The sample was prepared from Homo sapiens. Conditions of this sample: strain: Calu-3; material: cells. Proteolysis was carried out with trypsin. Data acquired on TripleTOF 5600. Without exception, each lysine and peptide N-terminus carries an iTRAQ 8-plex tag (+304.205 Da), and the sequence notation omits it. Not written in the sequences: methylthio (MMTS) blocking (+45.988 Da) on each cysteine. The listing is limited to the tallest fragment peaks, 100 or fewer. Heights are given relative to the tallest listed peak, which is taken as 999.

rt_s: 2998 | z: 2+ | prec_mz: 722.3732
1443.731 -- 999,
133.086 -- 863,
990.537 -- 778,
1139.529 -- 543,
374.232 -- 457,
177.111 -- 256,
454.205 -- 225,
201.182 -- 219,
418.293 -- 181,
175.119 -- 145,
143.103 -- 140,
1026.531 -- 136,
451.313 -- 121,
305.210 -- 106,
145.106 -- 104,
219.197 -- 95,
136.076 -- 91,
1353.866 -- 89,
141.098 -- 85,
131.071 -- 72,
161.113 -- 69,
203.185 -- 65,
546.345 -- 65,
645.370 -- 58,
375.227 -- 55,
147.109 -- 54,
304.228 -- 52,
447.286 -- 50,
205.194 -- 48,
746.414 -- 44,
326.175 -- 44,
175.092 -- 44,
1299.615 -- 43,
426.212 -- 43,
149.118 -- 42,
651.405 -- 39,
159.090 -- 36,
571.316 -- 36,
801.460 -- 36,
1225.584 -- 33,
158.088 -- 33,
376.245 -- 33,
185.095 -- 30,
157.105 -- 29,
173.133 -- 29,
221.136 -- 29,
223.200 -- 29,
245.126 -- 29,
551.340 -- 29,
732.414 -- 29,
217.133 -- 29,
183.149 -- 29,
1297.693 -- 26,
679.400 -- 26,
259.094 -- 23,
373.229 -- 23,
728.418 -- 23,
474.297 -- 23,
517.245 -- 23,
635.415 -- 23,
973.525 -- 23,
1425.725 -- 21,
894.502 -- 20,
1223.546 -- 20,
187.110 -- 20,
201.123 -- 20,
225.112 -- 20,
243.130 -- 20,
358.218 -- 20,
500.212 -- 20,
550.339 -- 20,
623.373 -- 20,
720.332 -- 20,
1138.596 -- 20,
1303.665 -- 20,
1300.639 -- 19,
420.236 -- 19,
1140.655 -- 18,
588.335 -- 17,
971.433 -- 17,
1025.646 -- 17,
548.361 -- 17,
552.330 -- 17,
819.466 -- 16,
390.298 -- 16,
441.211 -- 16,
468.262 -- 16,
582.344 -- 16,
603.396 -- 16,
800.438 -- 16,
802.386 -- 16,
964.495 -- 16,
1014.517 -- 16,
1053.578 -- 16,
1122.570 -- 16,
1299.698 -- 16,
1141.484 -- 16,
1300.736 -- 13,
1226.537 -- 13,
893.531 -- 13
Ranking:
#1 CPFTGNVSIR - confident, 99%
Modifications: only the fixed ones
Error: +0.1 ppm
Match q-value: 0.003
Protein: Small ribosomal subunit protein uS17 (RPS11, P62280)
Species: Homo sapiens
Neutral mass: 1442.732 Da
Identified fragments: 175.119 (y1 +R); 474.297 (y4 +VSI); 588.335 (y5 +N); 645.370 (y6 +G); 746.414 (y7 +T); 990.537 (y9 +PF); 454.205 (b1 +C); 571.316 (y5-NH3); 728.418 (y7-H2O); 973.525 (y9-NH3); 1139.529 (b8-NH3); 426.212 (a1); 1443.731 (parent); 305.210 (intact tag)